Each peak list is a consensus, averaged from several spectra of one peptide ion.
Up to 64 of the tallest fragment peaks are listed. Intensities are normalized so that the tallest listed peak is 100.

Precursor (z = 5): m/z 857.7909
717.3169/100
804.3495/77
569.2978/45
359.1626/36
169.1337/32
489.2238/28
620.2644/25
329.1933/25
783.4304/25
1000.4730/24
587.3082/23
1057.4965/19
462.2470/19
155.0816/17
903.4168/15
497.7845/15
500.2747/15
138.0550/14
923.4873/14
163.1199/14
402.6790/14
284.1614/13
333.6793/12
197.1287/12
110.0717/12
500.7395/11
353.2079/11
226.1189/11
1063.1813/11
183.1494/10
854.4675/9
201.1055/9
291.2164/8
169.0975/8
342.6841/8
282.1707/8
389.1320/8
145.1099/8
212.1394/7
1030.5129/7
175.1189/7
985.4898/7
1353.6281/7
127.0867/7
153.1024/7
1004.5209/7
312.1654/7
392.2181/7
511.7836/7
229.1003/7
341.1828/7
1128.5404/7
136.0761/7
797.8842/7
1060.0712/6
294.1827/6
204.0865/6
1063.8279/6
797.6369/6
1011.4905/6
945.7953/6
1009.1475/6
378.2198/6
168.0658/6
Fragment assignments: y1 +R (175.1189) | y3 +PG (329.1933) | y4 +C(cam) (489.2238) | y5 +M (620.2644) | y6 +P (717.3169) | y6^2+ (359.1626) | y7 +S (804.3495) | y7^2+ (402.6790) | y8 +V (903.4168) | y9 +P (1000.4730) | y9^2+ (500.7395) | y10 +G (1057.4965) | y11 +A (1128.5404) | y14 +PGA (1353.6281) | b1 +(itraq4)-H (282.1707) | b2 +A (353.2079) | b3 +F (500.2747) | b4 +S (587.3082) | b5^2+ +P (342.6841) | b6 +V (783.4304) | b6^2+ (392.2181) | b7 +A (854.4675) | y3-NH3 (312.1654) | b4-H2O (569.2978) | b5-H2O^2+ (333.6793) | b8-H3PO4 (923.4873) | b8-H3PO4^2+ (462.2470) | b9-H3PO4^2+ (511.7836) | internal PG-CO (127.0867) | internal PG (155.0816) | internal PV-CO (169.1337) | internal PV (197.1287) | internal PM-CO (201.1055) | internal QP (226.1189) | internal PM (229.1003) | internal SPV (284.1614) | internal GPVS (341.1828) | internal PMC(cam) (389.1320) | immonium H (110.0717) | intact tag (145.1099)
First choice: (itraq4)-HAFSPVAS(ph)VES(ph)ASGETLHS(ph)PK(itraq4)VGQPGAAGPVSPMC(cam)PGR (prob. 35%); (itraq4)-HAFSPVAS(ph)VESAS(ph)GETLHS(ph)PK(itraq4)VGQPGAAGPVSPMC(cam)PGR (prob. 35%); (itraq4)-HAFSPVAS(ph)VESASGET(ph)LHS(ph)PK(itraq4)VGQPGAAGPVSPMC(cam)PGR (prob. 15%); (itraq4)-HAFSPVAS(ph)VES(ph)AS(ph)GETLHSPK(itraq4)VGQPGAAGPVSPMC(cam)PGR (prob. 5%)
Same sequence; the site is what is uncertain.
Source protein: Alpha-2-HS-glycoprotein (Ahsg, P29699) | Location: 302-339 | Taxon: Mus musculus

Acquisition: Biological source: Mus musculus. Fragment ions were generated by HCD.